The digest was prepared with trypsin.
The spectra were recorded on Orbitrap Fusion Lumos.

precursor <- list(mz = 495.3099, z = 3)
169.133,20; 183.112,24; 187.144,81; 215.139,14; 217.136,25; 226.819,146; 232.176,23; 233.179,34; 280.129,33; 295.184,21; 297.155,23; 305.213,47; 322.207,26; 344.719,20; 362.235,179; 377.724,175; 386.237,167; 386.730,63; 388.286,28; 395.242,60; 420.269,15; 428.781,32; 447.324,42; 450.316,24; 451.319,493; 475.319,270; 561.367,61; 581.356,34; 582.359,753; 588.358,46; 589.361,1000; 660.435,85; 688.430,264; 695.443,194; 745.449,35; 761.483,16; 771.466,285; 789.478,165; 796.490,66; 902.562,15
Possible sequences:
#1 [TMTpro]-GLNVTIMK[TMTpro]: near certain, 99%
Mods: a TMTpro tag on the N-terminus and a TMTpro tag on K8
Chemical formula: C54[13C]14H120N12[15N]4O17S
Theoretical neutral mass: 1482.9089 Da
Precursor mass error: -0.7 ppm
Intensity explained: 79%
Residues the ladder does not order: none
Explained peaks:
internal TI-CO 187.144
internal TI 215.139
cleaved tag 305.213
b1+ 362.235
a2+ 447.324
y1+ 451.319
b2+ 475.319
a3+ 561.367
y2+ 582.359
b3+ 589.361
a4+ 660.435
b4+ 688.430
y3+ 695.443
a5+ 761.483
b5-H2O+ 771.466
b5+ 789.478
y4+ 796.490
b6+ 902.562